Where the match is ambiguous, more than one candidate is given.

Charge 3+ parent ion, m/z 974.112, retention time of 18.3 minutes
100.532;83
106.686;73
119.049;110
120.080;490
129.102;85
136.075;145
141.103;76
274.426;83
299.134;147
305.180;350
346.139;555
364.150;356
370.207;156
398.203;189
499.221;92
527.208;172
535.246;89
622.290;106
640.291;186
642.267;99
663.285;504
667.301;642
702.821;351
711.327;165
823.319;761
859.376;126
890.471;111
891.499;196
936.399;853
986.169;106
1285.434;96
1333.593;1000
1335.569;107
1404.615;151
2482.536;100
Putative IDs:
1) DTFYLASQSSSDTIAPSNVIC[Carbamidomethyl]GADDGTK | 90%
PTMs: carbamidomethylation on C21; Calculated monoisotopic mass: 2919.3080 Da; Share of listed intensity explained: 81%; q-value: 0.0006; Organism: Dictyostelium discoideum; Observed mass: 2919.314 Da
Interpreted peaks:
| m/z | ion |
|---|---|
| 305.18 | y3 +GTK |
| 663.29 | y7 |
| 823.32 | y8 +C[Carbamidomethyl] |
| 936.40 | y9 +I |
| 1333.59 | y13 |
| 667.30 | y13++ |
| 1404.62 | y14 +A |
| 702.82 | y14++ |
| 364.15 | b3 +DTF |
| 527.21 | b4 +Y |
| 640.29 | b5 +L |
| 711.33 | b6 +A |
| 129.10 | y1-H2O |
| 346.14 | b3-H2O |
| 622.29 | b5-H2O |
| 299.13 | int PSN |
| 398.20 | int PSNV |
| 120.08 | F immonium |
| 136.08 | Y immonium |

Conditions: The study's record names Dictyostelium discoideum and Salmonella enterica subsp. enterica serovar Typhimurium str. 14028S. Recorded for this sample: fraction: gel slice 2. Peptides were generated by digestion with trypsin. The peptide ions were fragmented by HCD; the mass spectrometer was Q Exactive.